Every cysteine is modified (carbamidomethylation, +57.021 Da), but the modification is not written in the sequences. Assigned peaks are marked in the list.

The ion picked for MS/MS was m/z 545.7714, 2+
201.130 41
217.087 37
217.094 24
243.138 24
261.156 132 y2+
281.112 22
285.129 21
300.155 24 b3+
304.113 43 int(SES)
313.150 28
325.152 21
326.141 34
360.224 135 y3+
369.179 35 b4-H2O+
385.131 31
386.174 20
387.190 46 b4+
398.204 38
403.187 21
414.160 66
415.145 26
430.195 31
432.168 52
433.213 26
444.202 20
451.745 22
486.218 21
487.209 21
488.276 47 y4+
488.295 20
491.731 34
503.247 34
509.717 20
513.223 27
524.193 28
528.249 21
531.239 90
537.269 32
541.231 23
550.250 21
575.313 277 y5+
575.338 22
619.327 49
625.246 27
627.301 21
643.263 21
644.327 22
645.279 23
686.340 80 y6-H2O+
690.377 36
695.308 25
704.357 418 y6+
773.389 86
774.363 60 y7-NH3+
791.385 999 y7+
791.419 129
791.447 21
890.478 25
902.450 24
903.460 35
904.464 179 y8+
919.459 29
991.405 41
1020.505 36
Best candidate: ADISESQVNK (firm)
Chemical formula: C44H75N13O19
Precursor error: -1.8 ppm
Explained intensity: 60%
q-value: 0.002
Residues whose order the peaks leave open: A1-D2, N9-K10

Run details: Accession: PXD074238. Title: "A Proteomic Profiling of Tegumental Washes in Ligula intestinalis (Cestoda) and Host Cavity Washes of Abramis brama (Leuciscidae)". Sample conditions: extract: PBS wash with protease inhibitors. Enzymatic digestion was performed using trypsin. Acquisition instrument: timsTOF Pro.